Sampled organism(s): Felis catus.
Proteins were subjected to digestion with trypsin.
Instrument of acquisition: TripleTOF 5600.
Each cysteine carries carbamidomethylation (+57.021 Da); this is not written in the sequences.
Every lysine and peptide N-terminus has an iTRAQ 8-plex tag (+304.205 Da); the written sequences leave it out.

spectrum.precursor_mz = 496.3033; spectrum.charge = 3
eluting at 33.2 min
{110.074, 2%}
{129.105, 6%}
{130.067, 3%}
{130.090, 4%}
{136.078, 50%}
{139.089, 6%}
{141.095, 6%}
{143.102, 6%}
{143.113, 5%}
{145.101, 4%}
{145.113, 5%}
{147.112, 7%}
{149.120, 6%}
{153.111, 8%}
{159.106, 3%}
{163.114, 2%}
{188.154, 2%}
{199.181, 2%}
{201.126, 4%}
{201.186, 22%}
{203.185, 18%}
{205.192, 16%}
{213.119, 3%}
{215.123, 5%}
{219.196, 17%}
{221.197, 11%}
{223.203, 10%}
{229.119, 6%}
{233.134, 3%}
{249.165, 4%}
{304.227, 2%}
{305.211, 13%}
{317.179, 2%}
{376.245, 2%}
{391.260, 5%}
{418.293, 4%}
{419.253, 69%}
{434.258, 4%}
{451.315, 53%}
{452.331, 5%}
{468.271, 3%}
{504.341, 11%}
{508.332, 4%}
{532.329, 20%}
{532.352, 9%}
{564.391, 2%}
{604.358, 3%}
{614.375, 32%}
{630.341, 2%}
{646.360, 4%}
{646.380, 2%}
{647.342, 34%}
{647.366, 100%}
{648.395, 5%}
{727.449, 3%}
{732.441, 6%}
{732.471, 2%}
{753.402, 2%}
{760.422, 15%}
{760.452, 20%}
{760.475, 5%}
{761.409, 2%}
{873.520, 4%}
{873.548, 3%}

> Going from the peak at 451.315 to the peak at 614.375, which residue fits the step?
A difference of 163.060 is observed; it matches tyrosine (Y), residue mass 163.063.

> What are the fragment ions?
451.315 → y1 +K
614.375 → y2 +Y
419.253 → b1 +N
647.366 → b3 +LD
760.452 → b4 +L
873.548 → b5 +L
630.341 → b3-NH3
391.260 → a1
504.341 → a2
229.119 → int LD
136.078 → immonium Y
305.211 → intact tag

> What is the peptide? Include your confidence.
NLDLLYK
Confidence: 99%

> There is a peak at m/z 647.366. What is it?
m/z 647.366 corresponds to b3, i.e. the first 3 residues (NLD), charge 1+.

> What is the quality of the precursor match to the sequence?
Taking 496.3078 as the calculated m/z, the error equals -9.1 ppm.